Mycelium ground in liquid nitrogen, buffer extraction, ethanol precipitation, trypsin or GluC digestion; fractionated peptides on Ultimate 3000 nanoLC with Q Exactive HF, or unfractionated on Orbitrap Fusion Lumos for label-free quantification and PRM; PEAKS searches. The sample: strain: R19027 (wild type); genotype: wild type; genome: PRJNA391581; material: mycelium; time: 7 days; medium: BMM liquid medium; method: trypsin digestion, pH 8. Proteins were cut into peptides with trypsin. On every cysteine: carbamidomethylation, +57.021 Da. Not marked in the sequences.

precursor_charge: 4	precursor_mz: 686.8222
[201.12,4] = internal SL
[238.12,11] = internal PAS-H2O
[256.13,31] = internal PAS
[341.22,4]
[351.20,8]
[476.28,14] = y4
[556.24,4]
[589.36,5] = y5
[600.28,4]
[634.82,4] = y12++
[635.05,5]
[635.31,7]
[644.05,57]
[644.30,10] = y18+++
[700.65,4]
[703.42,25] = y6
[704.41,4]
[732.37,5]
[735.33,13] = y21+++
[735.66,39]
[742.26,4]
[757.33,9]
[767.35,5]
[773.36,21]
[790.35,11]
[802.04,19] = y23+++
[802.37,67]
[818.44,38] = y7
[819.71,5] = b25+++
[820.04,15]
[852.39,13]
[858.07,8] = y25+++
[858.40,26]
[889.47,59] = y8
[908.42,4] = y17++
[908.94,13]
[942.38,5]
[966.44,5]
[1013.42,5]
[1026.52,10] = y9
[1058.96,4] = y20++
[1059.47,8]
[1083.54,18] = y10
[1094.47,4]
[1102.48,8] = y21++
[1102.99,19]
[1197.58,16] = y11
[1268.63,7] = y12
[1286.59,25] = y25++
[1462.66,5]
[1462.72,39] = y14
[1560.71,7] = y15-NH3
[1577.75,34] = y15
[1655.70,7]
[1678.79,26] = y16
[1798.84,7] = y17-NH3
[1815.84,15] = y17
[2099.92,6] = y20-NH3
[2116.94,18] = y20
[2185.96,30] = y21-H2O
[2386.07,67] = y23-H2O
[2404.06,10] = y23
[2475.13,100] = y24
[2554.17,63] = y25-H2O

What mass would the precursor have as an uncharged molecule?
2743.260 Da [(m/z − 1.00728) × 4].

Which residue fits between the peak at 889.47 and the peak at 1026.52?
Gap 137.05: histidine (H), residue mass 137.06.

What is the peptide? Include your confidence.
* ATPASLSGEDHTN[Deamidated]GHANGHADNLSTLR [0.95]

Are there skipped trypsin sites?
There are none.

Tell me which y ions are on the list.
y4, y5, y6, y7, y8, y9, y10, y11, y12, y14, y15, y16, y17, y18, y20, y21, y23, y24 and y25.

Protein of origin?
Reticulon-like protein (SMACR_00989, A0A8S8ZN34), residues 295 to 321.

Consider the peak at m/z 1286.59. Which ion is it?
The ion y25++ accounts for m/z 1286.59: the last 25 residues (PASLSGEDHTNGHANGHADNLSTLR), charge 2+.